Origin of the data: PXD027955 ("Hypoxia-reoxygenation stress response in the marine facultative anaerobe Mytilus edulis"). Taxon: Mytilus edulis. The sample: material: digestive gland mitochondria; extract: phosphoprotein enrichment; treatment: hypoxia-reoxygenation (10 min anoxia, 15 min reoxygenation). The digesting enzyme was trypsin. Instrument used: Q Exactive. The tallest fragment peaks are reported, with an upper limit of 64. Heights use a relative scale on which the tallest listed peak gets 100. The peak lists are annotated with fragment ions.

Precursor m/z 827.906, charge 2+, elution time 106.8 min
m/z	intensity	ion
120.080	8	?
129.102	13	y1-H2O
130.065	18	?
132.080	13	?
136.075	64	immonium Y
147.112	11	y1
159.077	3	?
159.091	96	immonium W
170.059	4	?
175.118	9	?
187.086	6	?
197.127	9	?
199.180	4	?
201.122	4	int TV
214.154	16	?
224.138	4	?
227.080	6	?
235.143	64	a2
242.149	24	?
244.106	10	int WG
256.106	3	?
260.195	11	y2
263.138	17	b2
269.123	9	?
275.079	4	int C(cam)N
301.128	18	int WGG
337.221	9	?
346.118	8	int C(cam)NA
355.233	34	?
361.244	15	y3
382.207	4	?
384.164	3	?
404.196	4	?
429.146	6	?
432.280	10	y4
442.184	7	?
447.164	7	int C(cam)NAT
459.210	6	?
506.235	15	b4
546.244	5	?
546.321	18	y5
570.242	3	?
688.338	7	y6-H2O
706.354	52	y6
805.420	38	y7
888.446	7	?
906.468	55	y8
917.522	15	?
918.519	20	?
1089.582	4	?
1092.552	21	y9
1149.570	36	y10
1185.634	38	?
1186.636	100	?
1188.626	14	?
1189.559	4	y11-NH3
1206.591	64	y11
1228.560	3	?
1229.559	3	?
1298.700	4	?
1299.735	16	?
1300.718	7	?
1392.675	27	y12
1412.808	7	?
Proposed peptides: {"YVWGGWTVC(cam)NATLK": "99%"}
Elemental formula: C77H111N19O20S; Matched intensity: 60%; Bonds covered: 12 of 13